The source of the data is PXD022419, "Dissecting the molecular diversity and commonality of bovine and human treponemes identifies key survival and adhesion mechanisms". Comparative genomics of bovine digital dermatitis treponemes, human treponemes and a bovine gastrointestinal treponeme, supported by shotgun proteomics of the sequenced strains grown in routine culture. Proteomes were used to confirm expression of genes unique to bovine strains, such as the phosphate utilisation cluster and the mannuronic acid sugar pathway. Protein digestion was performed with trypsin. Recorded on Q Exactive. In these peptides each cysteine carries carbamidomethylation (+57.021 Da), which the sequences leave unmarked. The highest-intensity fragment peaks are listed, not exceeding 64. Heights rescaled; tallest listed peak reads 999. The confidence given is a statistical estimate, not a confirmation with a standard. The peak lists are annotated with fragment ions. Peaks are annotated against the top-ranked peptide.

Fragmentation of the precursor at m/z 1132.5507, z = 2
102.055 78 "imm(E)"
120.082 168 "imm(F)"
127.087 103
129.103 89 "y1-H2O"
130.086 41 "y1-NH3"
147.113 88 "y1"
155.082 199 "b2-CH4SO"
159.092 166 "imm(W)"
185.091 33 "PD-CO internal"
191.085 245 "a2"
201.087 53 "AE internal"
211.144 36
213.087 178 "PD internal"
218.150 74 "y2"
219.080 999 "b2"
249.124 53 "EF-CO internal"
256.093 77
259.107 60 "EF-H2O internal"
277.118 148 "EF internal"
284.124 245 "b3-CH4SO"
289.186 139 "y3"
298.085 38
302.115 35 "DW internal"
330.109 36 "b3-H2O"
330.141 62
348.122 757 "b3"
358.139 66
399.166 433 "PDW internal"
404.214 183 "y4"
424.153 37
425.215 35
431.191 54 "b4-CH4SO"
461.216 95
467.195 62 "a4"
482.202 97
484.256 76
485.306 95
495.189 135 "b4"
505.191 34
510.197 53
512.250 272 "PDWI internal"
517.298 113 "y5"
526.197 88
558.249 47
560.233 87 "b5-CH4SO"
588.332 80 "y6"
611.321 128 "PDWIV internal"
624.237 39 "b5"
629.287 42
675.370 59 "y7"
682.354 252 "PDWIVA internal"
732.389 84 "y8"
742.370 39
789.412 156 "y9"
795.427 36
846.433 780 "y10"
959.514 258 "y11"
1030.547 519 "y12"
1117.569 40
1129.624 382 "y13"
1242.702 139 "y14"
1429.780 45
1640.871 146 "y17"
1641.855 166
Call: M[Oxidation]AEFEPDWIVAIGGGSALDAAK
Probability correct: 0.99
PTMs: oxidation on M1; Elemental formula: C101H154N24O33S; Theoretical neutral mass: 2263.0831 Da; Mass error: +1.7 ppm; Bonds covered: 18 of 21; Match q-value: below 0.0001